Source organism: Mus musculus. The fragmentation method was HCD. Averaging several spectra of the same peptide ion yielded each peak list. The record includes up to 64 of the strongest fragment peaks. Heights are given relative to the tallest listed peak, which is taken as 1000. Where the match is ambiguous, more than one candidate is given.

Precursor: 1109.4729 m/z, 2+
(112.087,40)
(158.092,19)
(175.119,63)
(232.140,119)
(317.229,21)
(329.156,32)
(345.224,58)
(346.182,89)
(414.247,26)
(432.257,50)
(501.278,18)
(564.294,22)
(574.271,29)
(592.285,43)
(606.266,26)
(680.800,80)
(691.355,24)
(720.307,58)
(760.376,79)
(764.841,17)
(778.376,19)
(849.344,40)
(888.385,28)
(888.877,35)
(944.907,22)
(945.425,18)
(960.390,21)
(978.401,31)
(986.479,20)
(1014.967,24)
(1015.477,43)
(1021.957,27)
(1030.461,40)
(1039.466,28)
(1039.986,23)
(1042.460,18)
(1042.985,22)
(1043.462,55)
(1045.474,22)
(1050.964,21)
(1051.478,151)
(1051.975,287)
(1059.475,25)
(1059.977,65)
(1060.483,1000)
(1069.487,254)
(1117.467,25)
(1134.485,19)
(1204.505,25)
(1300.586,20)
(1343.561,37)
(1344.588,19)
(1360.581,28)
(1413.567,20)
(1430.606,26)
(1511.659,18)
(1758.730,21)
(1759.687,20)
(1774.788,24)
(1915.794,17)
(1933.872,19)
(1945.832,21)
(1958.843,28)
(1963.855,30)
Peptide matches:
  [iTRAQ4plex]-SISC[Carbamidomethyl]VS[Phospho]PEREENMENGR: 99%
Mods: an iTRAQ 4-plex tag on the N-terminus, carbamidomethylation on C4 and phosphorylation on S6
Molecular formula: C81[13C]3H141N27[15N]O36PS2
Matched intensity: 62%
Bond coverage: 13 of 16
Fragment annotation: immonium R-NH3 = 112.087, y1-NH3 = 158.092, y1 = 175.119, b1 = 232.140, a2 = 317.229, y3-NH3 = 329.156, b2 = 345.224, y3 = 346.182, b3-H2O = 414.247, b3 = 432.257, a4 = 564.294, b4-H2O = 574.271, b4 = 592.285, y5 = 606.266, y11 2+ = 680.800, b5 = 691.355, y6 = 720.307, b6-H3PO4 = 760.376, y13-H3PO4 2+ = 764.841, y7 = 849.344, y15-H3PO4 2+ = 888.385, y15-H3PO4 2+ M+1 = 888.877, b15-H3PO4 2+ = 944.907, b15-H3PO4 2+ M+1 = 945.425, y8-H2O = 960.390, y8 = 978.401, b8-H3PO4 = 986.479, p-H3PO4 2+ = 1060.483, y9-NH3 = 1117.467, y9 = 1134.485, y11-NH3 = 1343.561, y11 = 1360.581, b14-H3PO4 = 1774.788, b16-H3PO4 = 1945.832